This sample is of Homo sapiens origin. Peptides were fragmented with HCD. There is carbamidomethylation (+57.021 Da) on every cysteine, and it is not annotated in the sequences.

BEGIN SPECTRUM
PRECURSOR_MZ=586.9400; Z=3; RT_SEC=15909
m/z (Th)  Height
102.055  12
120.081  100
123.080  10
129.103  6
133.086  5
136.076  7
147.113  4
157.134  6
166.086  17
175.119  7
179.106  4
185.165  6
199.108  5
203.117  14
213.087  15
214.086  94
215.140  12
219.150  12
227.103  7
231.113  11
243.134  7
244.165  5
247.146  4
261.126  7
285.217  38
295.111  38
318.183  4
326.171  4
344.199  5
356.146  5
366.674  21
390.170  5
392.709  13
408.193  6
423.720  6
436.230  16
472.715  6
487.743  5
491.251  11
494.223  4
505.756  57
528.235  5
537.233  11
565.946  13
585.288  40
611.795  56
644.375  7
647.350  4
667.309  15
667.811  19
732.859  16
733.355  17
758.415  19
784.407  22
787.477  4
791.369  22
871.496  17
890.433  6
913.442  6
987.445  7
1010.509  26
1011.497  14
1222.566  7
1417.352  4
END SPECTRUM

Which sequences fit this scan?
FM[Oxidation]LEPDPEHRPDIF - fairly high

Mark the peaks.
166.086 is y(1), 491.251 is y(4), 647.350 is y(5), 784.407 is y(6), 392.709 is y(6)(2+), 913.442 is y(7), 1010.509 is y(8), 505.756 is y(8)(2+), 1222.566 is y(10), 611.795 is y(10)(2+), 732.859 is y(12)(2+), 295.111 is b(2), 408.193 is b(3), 537.233 is b(4), 667.309 is y(11)-H2O(2+), 667.811 is y(11)-NH3(2+), 231.113 is b(2)-CH4SO, 199.108 is int EP-CO, 213.087 is int PD, 215.140 is int LE-CO, 227.103 is int EP, 243.134 is int LE, 261.126 is int M[Oxidation]L, 326.171 is int PDI, 390.170 is int M[Oxidation]LE, 102.055 is imm(E), 120.081 is imm(F), 733.355 is y(12)(2+) isotope

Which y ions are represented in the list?
y1, y4, y5, y6, y7, y8, y10 and y12.

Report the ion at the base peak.
The identity of the m/z 120.081 peak is imm(F): the immonium ion of phenylalanine.

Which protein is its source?
BMP-2-inducible protein kinase (BMP2K, Q9NSY1), residues 296 to 309.

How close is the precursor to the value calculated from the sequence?
The calculated value is m/z 586.9434, and the resulting error is -5.8 ppm.